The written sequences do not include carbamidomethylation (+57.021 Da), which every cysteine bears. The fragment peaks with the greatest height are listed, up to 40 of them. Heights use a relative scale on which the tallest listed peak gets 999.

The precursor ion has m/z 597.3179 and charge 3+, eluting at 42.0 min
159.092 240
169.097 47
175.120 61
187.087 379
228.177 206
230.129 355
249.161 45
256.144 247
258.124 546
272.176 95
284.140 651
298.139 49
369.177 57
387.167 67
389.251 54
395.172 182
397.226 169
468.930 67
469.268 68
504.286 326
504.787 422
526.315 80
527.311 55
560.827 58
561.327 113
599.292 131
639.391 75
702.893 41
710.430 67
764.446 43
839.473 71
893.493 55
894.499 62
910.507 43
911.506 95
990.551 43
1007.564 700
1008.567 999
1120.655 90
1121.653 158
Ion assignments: 159.092 (imm. W) | 169.097 (int PA) | 175.120 (y1) | 230.129 (a2) | 256.144 (int PW-CO) | 258.124 (b2) | 284.140 (int PW) | 298.139 (int PAE) | 369.177 (int PAEA) | 387.167 (b3) | 389.251 (y3) | 397.226 (int PWL) | 504.286 (y9 2+) | 526.315 (y4) | 560.827 (y10 2+) | 639.391 (y5) | 710.430 (y6) | 839.473 (y7) | 910.507 (y8) | 1007.564 (y9) | 1120.655 (y10)
ID: AWEPWLPAEALHTLR, very strong
Cleavages seen: 11 of 14
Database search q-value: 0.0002
Protein: Sphingomyelin phosphodiesterase (SMPD1, F6PH25)
Residues the ladder does not order: A1-W2, P4-W5, T13-L14

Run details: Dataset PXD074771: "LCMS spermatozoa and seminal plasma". Derived from Equus caballus. The protease here was trypsin. Data were collected with HCD fragmentation on Q Exactive HF.